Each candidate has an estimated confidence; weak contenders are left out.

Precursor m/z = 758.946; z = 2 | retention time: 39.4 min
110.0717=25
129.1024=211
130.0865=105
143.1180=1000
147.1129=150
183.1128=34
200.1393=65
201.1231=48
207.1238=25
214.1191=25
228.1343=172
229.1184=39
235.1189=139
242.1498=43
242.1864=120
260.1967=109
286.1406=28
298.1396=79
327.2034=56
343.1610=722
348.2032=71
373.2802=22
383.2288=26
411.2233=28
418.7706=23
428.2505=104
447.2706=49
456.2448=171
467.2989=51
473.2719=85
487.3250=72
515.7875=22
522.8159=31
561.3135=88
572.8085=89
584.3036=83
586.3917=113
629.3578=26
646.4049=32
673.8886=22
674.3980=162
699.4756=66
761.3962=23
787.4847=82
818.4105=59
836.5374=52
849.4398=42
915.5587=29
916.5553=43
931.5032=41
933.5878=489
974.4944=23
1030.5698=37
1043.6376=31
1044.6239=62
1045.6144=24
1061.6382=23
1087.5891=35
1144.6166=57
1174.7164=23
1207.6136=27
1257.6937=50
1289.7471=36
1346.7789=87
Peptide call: (cam)-IGDLQPHIVNLLK
Confidence: very likely
Modified residues: carbamidomethylation on the N-terminus
Chemical formula: C69H117N19O19
Monoisotopic mass: 1515.8773 Da
Share of listed intensity explained: 89%
Backbone bonds with an ion: 12 of 12
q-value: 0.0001
Observed mass: 1515.877 Da
Order not shown by the fragments: none
Peak assignments:
110.0717=25 immonium H
129.1024=211 y1-H2O
130.0865=105 y1-NH3
143.1180=1000 a1
147.1129=150 y1
183.1128=34 ?
200.1393=65 a2
201.1231=48 DL-CO internal
207.1238=25 PH-CO internal
214.1191=25 VN internal
228.1343=172 b2
229.1184=39 DL internal
235.1189=139 PH internal
242.1498=43 LQ internal
242.1864=120 y2-H2O
260.1967=109 y2
286.1406=28 GDL internal
298.1396=79 ?
327.2034=56 IVN internal
343.1610=722 b3
348.2032=71 PHI internal
373.2802=22 y3
383.2288=26 ?
411.2233=28 ?
418.7706=23 y7++
428.2505=104 a4
447.2706=49 PHIV internal
456.2448=171 b4
467.2989=51 y8++
473.2719=85 ?
487.3250=72 y4
515.7875=22 b9++
522.8159=31 y9-NH3++
561.3135=88 PHIVN internal
572.8085=89 b10++
584.3036=83 b5
586.3917=113 y5
629.3578=26 ?
646.4049=32 ?
673.8886=22 y12++
674.3980=162 PHIVNL internal
699.4756=66 y6
761.3962=23 ?
787.4847=82 ?
818.4105=59 b7
836.5374=52 y7
849.4398=42 ?
915.5587=29 ?
916.5553=43 y8-NH3
931.5032=41 b8
933.5878=489 y8
974.4944=23 ?
1030.5698=37 b9
1043.6376=31 ?
1044.6239=62 y9-NH3
1045.6144=24 ?
1061.6382=23 y9
1087.5891=35 ?
1144.6166=57 b10
1174.7164=23 ?
1207.6136=27 ?
1257.6937=50 b11
1289.7471=36 y11
1346.7789=87 y12

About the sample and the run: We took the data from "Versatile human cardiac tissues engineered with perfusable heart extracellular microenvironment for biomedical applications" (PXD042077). Sample organism: Sus scrofa domesticus. The sample: material: decellularized heart extracellular matrix hydrogel. Proteins were proteolysed with trypsin. Spectra from Q Exactive HF, fragmentation method HCD.